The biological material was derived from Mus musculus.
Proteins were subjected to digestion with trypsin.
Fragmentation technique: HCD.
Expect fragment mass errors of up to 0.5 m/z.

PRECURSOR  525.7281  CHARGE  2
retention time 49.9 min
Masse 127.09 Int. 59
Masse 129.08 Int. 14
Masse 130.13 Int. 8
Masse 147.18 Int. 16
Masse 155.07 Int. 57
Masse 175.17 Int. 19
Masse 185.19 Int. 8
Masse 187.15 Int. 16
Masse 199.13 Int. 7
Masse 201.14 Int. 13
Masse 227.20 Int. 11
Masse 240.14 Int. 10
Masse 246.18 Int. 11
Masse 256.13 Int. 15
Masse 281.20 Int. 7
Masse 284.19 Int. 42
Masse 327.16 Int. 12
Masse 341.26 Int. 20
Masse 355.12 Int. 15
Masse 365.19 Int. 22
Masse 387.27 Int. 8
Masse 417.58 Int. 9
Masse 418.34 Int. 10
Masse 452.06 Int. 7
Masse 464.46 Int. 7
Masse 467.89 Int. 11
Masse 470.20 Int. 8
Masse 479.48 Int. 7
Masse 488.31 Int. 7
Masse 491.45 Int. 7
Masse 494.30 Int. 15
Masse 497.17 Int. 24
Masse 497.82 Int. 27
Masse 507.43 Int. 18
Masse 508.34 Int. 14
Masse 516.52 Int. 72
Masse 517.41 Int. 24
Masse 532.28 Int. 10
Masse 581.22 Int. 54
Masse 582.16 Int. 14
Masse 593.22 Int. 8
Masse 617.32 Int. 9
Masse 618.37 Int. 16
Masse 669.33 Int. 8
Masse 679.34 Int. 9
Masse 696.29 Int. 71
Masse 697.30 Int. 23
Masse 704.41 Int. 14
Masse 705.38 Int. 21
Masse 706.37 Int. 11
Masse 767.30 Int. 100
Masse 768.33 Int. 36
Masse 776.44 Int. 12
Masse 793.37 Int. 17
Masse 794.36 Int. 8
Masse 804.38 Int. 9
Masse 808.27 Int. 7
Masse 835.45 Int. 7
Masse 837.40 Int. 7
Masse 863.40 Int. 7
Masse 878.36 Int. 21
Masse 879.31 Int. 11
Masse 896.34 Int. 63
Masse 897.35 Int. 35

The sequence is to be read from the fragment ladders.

The precursor at m/z 525.7281, charge 2+, has a neutral mass of 1049.442 Da.

y ions, from the C-terminus, starting at water plus a proton (19.018):
y1 175.17: +156.15 = R
y ion 365.19: +190.02 = an unassigned stretch
y ion 494.30: +129.11 = E
y ion 581.22: +86.92 = S
y ion 696.29: +115.07 = D
y ion 767.30: +71.01 = A
y ion 896.34: +129.04 = E
Last y -> MH+ (whole peptide): 154.11 = a gap consistent with G + P

In the b series, reading runs from the N-terminus and begins at a proton (1.007):
b2 155.07: +154.06 = a gap consistent with G + P
b3 284.19: +129.12 = E
b4 355.12: +70.93 = A
b5 470.20: +115.08 = D

What the steps support is [gap 154.06]EADSE[gap 190.02]R; they leave the rest open.

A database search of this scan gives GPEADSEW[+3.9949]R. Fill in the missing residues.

154.06: GP, 154.074 by calculation
190.02: W[+3.9949], 190.074 by calculation
Its calculated mass is 1049.441 Da, and the precursor gives 1049.442.

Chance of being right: 0.90
Annotation:
- a2, 127.09
- b2, 155.07
- y1, 175.17
- a3, 256.13
- b3, 284.19
- a4, 327.16
- b4, 355.12
- y2, 365.19
- b5-H2O, 452.06
- b5, 470.20
- y8-H2O++, 488.31
- y3, 494.30
- y8++, 497.17
- precursor-H2O++, 516.52
- y4, 581.22
- y4 13C, 582.16
- y5, 696.29
- y5 13C, 697.30
- y6, 767.30
- y6 13C, 768.33
- y7-H2O, 878.36
- y7, 896.34
- y7 13C, 897.35